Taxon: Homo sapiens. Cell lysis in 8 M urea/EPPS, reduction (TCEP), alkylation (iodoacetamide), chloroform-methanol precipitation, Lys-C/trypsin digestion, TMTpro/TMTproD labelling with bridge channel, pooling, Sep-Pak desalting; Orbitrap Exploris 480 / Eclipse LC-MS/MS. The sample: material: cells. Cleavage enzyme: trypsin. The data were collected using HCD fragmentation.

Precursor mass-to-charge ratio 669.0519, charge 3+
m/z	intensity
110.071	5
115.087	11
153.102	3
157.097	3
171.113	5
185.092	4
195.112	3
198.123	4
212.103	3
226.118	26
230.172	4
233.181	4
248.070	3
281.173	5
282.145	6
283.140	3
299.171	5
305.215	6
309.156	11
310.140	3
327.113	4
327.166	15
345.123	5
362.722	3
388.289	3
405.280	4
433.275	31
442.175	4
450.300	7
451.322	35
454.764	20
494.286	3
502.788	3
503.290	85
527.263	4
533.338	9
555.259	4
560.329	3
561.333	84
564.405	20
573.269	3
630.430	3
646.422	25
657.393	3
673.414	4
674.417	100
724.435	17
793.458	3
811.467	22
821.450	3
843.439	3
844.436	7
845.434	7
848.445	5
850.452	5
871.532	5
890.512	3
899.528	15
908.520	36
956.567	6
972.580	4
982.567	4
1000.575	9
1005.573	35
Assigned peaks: {"157.097": "internal PS-28", "185.092": "internal PS", "195.112": "internal PP", "198.123": "internal PQ-28", "226.118": "internal PQ", "248.070": "internal SC[Carbamidomethyl]", "282.145": "internal PPS", "305.215": "intact tag", "309.156": "internal PQT-18", "327.113": "internal PSC[Carbamidomethyl]-18", "327.166": "internal PQT", "345.123": "internal PSC[Carbamidomethyl]", "362.722": "y3(2+)", "405.280": "a1", "433.275": "b1", "442.175": "internal PPSC[Carbamidomethyl]", "451.322": "y1", "454.764": "y5(2+)", "494.286": "y6-18(2+)", "503.290": "y6(2+)", "533.338": "a2", "555.259": "internal PPSC[Carbamidomethyl]L", "561.333": "b2", "564.405": "y2", "646.422": "a3", "657.393": "b3-17", "674.417": "b3", "724.435": "y3", "793.458": "y4-18", "811.467": "y4", "871.532": "a5", "890.512": "y5-18", "899.528": "b5", "908.520": "y5", "972.580": "a6", "982.567": "b6-18", "1000.575": "b6", "1005.573": "y6"}
Call: [TMTpro]-QQLPQTPPSC[Carbamidomethyl]LK[TMTpro] (very high)
PTMs: a TMTpro tag on the N-terminus, carbamidomethylation on C10 and a TMTpro tag on K12
Chemical formula: C76[13C]14H151N19[15N]4O25S
Error: +0.8 ppm
Share of listed intensity explained: 85%
Cleavages seen: 10 of 11
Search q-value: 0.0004
Protein: pre-rRNA 2'-O-ribose RNA methyltransferase FTSJ3 (FTSJ3, Q8IY81)
Residues whose order the peaks leave open: P4-Q5